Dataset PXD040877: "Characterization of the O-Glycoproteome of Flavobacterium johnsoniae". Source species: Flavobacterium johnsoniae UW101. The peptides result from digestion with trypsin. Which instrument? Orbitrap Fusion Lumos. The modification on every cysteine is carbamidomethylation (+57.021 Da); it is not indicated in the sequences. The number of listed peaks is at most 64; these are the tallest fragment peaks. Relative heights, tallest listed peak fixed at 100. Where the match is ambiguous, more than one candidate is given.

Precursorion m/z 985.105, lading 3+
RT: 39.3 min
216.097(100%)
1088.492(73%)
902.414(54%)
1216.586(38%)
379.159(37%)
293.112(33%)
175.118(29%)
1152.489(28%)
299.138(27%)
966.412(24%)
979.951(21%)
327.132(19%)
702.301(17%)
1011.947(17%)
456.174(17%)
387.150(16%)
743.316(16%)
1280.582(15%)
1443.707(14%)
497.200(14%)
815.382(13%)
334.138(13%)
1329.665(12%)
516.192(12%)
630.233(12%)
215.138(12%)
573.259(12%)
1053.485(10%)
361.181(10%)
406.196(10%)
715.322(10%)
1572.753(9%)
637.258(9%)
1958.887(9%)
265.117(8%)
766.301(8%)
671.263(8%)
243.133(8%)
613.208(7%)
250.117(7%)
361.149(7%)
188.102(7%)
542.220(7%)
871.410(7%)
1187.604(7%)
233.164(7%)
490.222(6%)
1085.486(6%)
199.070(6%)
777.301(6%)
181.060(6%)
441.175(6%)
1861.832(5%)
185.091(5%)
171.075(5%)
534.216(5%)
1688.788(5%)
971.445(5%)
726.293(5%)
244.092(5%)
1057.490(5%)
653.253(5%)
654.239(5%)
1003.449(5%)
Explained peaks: 175.118 y1; 188.102 a2; 199.070 b2-NH3; 216.097 b2; 361.149 b3-H2O; 361.181 y3; 379.159 b3; 387.150 internal PSSD; 406.196 internal YEI; 441.175 internal NYY; 456.174 internal YYE; 490.222 y4; 516.192 internal PSSDE; 542.220 b4; 573.259 y5-CH4SO; 630.233 internal PSSDEN; 637.258 y5; 653.253 b5-H2O; 654.239 b5-NH3; 671.263 b5; 702.301 y6-CH4SO; 766.301 y6; 815.382 y7-CH4SO; 902.414 y8-CH4SO; 966.412 y8; 979.951 y17-CH4SO++; 1011.947 y17++; 1053.485 y18-CH4SO++; 1085.486 y18++; 1088.492 y9-CH4SO; 1152.489 y9; 1216.586 y10-CH4SO; 1280.582 y10; 1329.665 y11-CH4SO; 1443.707 y12-CH4SO; 1572.753 y13-CH4SO; 1958.887 y17-CH4SO
Peptide: TNYYEIFPSSDENLKWSIEM[+15.9949]EADR (confidence 99%)
Molecular formula: C130H189N31O46S
Theoretical neutral mass: 2952.3124 Da
Explained intensity: 73%
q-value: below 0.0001
Protein's organism: Flavobacterium johnsoniae
Precursor neutral mass: 2952.293 Da
Order not fixed by the main ion series: T1-N2, P8-L14, S17-I18, A22-D23